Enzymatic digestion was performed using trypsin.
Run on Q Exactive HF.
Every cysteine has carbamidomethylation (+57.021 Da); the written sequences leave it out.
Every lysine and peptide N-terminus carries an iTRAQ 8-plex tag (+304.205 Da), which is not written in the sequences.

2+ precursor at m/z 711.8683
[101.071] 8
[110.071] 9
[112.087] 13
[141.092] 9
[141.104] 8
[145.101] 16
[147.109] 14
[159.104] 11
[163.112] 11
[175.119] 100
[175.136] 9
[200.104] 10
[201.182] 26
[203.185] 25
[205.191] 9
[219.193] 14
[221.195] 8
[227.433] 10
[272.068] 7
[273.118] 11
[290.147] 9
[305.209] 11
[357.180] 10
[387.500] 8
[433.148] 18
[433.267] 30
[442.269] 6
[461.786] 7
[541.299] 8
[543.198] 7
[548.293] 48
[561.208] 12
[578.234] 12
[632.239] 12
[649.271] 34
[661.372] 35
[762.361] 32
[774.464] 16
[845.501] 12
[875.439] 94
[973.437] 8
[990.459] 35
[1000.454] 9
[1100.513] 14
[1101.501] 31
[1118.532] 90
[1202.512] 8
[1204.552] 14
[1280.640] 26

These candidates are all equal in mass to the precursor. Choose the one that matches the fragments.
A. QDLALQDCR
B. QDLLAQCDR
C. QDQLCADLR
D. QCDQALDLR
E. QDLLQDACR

B
b and y ions that find a matching peak: 9 for A, 12 for B, 5 for C, 3 for D and 9 for E.

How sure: 0.99
Fragment annotation:
175.119  y1
875.439  y7
548.293  b2
661.372  b3
990.459  y8
649.271  y5
762.361  y6
433.267  b1
433.148  y3-NH3
774.464  b4
112.087  imm. R-NH3
845.501  b5
561.208  y4-NH3
578.234  y4
632.239  y5-NH3
273.118  y2-NH3
200.104  int(AQ)
290.147  y2
973.437  y8-NH3
101.071  imm. Q